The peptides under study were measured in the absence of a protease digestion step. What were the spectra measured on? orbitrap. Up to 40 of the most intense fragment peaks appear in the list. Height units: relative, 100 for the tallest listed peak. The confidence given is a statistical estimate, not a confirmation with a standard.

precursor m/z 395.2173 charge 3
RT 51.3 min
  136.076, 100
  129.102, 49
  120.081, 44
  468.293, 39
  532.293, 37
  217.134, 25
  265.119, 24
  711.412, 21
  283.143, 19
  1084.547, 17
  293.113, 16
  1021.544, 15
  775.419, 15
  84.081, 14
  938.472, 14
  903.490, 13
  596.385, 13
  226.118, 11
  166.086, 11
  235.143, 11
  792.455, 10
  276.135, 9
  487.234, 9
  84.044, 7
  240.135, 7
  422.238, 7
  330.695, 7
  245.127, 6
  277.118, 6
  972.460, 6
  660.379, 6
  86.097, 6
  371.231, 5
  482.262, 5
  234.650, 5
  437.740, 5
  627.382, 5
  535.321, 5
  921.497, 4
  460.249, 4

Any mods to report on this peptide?
No modification to report.

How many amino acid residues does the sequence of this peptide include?
The peptide has 9 residues.

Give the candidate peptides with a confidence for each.
VYEEKLKQF 99%

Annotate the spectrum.
Y immonium 136.08
F immonium 120.08
y8 1084.55
y6-NH3 775.42
K-NH3 immonium 84.08
y7-H2O 903.49
y1 166.09
a2 235.14
y6 792.46
y2-H2O 276.14
E-H2O immonium 84.04
y3 422.24
b2-H2O 245.13
y2-NH3 277.12
L/I immonium 86.10
y4 535.32
y7 921.50